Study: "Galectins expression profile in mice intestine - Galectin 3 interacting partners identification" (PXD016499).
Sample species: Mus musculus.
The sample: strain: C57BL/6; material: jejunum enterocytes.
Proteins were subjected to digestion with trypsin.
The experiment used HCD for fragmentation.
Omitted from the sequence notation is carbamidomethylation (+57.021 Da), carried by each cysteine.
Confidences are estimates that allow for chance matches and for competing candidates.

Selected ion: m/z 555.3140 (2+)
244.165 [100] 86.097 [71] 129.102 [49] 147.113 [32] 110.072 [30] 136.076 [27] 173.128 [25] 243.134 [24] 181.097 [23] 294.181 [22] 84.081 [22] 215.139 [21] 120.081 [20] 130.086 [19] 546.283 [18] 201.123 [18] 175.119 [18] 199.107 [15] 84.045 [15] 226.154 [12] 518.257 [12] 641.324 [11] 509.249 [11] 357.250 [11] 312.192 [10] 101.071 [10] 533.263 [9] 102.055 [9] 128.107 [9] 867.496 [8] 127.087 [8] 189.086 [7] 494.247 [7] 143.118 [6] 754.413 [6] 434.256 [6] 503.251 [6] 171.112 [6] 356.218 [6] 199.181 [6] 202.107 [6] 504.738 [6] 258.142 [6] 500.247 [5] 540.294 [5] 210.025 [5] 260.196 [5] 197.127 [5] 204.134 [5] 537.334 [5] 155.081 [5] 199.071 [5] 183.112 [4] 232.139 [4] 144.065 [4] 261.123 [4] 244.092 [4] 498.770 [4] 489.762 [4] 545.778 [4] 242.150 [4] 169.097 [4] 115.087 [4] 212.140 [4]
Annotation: 86.097 L/I immonium, 129.102 y1-H2O, 147.113 y1, 110.072 H immonium, 243.134 b2, 84.081 K-NH3 immonium, 215.139 a2, 130.086 y1-NH3, 84.045 E-H2O immonium, 641.324 y5, 102.055 E immonium, 867.496 y7, 754.413 y6, 434.256 y7 2+, 356.218 b3, 258.142 y2-H2O, 498.770 y8 2+, 489.762 y8-H2O 2+
Top candidate: LELLHEVEK 0.99
Error: +0.6 ppm
Cleavages seen: 5 of 8
Precursor neutral mass: 1108.613 Da